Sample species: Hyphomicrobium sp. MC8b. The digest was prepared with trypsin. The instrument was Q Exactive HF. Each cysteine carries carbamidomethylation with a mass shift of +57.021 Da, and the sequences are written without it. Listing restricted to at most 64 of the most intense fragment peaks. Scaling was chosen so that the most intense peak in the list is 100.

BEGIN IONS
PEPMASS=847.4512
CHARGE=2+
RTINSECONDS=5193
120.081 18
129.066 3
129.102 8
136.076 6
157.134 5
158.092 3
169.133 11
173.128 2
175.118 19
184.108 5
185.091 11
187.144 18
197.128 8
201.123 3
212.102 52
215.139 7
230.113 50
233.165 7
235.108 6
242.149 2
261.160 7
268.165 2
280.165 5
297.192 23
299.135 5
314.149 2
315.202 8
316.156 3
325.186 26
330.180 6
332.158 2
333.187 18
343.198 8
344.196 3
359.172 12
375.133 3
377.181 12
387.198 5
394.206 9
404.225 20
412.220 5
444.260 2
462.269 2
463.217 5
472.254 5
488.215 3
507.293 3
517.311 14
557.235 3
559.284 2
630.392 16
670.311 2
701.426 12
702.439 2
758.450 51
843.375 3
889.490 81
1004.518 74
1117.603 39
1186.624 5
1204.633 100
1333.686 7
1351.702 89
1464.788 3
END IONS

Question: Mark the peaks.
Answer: y1 +R at 175.118; y3 +GT at 333.187; y4 +A at 404.225; y5 +L at 517.311; y6 +L at 630.392; y7 +A at 701.426; y8 +G at 758.450; y12 at 1204.633; y13 +F at 1351.702; y14 +I at 1464.788; b2 +GA at 129.066; b3 +T at 230.113; b4 +I at 343.198; y1-NH3 at 158.092; y4-NH3 at 387.198; y12-H2O at 1186.624; y13-H2O at 1333.686; b3-H2O at 212.102; b4-H2O at 325.186; b5-H2O at 472.254; a4 at 315.202; internal TI-CO at 187.144; internal TI-H2O at 197.128; internal TI at 215.139; internal IF-CO at 233.165; internal GAL at 242.149; internal IF at 261.160; immonium F at 120.081

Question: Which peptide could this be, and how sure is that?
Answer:
  GATIFALDM[Oxidation]GALLAGTR, firm

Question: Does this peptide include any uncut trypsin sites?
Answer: Zero missed sites.